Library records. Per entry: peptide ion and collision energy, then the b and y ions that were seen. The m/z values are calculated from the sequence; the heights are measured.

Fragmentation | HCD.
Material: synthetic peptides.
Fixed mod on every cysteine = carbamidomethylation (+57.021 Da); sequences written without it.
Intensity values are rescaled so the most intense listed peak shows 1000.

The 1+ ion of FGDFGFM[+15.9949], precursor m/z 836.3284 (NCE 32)
166.053 = 1000 (y1)
205.097 = 230 (b2)
313.122 = 640 (y2)
320.124 = 770 (b3)
370.143 = 240 (y3)
467.193 = 60 (b4)
517.212 = 150 (y4)
524.214 = 280 (b5)
671.282 = 70 (b6)

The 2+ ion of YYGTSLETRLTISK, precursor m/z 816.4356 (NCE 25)
234.145 = 1000 (y2)
653.372 = 1000 (y12(2+))
1305.737 = 500 (y12)
1398.726 = 1000 (b12)

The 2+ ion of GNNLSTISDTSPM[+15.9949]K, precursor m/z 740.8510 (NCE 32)
147.113 = 50 (y1)
172.072 = 430 (b2)
286.115 = 660 (b3)
294.148 = 40 (y2)
391.201 = 740 (y3)
399.199 = 170 (b4)
478.233 = 180 (y4)
486.231 = 80 (b5)
579.281 = 230 (y5)
587.278 = 40 (b6)
655.319 = 30 (y12(2+))
694.308 = 140 (y6)
700.362 = 20 (b7)
781.340 = 620 (y7)
894.424 = 290 (y8)
995.471 = 420 (y9)
1082.503 = 1000 (y10)
1195.588 = 130 (y11)
1309.630 = 20 (y12)

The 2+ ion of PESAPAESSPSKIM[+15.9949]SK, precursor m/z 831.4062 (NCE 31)
227.103 = 302 (b2)
234.145 = 70 (y2)
314.135 = 419 (b3)
381.180 = 140 (y3)
385.172 = 488 (b4)
494.264 = 93 (y4)
622.359 = 47 (y5)
639.324 = 488 (y12(2+))
674.842 = 140 (y13(2+))
682.304 = 70 (b7)
718.359 = 186 (y14(2+))
782.880 = 70 (y15(2+))
806.444 = 279 (y7)
856.368 = 47 (b9)
893.476 = 116 (y8)
980.508 = 302 (y9)
1109.551 = 93 (y10)
1168.548 = 47 (b12)
1180.588 = 70 (y11)
1277.641 = 1000 (y12)
1281.632 = 47 (b13)
1348.678 = 47 (y13)
1435.710 = 93 (y14)

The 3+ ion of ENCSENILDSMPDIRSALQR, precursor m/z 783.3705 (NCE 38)
175.119 = 340 (y1)
244.093 = 160 (b2)
303.178 = 20 (y2)
365.720 = 20 (y6(2+))
404.123 = 20 (b3)
422.262 = 1000 (y7(2+))
491.155 = 50 (b4)
528.301 = 160 (y9(2+))
574.331 = 100 (y5)
593.822 = 90 (y10(2+))
637.338 = 760 (y11(2+))
694.851 = 250 (y12(2+))
751.393 = 480 (y13(2+))
807.935 = 140 (y14(2+))
843.516 = 100 (y7)
864.957 = 190 (y15(2+))
929.478 = 80 (y16(2+))
972.994 = 130 (y17(2+))
1053.009 = 20 (y18(2+))
1055.596 = 20 (y9)